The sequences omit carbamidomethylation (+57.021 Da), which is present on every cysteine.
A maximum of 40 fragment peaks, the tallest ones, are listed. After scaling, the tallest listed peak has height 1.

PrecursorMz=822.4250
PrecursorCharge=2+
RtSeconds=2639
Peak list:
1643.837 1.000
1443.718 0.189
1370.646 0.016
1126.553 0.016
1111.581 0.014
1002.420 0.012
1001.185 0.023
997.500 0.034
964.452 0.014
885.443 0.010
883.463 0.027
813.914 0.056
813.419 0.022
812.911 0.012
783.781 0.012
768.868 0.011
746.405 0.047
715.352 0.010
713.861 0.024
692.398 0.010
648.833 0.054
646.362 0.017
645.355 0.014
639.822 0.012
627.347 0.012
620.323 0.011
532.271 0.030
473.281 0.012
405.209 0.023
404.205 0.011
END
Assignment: TVFGLENHTIQEGAK
ID confidence: 99%
Modified residues: none; Error: +2.4 ppm; Protein match: Dihydroorotase (SAMN05444388_105193, A0A1M5P0L5); Protein positions: 352-366; Observed mass: 1642.835 Da; Order not fixed by the main ion series: T1-V2, Q11-G13, A14-K15
Ions assigned:
405.21 → b4
532.27 → y5
620.32 → y11^2
627.35 → y6-18
639.82 → y12-18^2
645.36 → y6
648.83 → y12^2
713.86 → b13^2
746.41 → y7
813.42 → p-18^2
813.91 → p-17^2
883.46 → y8
997.50 → y9
1126.55 → y10
1443.72 → y13
1643.84 → p

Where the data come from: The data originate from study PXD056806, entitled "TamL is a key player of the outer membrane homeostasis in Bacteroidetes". The sample originates from Flavobacterium johnsoniae. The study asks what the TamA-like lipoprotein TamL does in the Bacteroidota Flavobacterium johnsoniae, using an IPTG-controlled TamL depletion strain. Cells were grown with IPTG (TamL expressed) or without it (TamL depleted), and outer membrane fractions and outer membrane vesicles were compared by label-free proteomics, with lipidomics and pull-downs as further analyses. Conditions of this sample: medium: CYE medium. Protease: trypsin. Mass spectrometer: timsTOF Pro.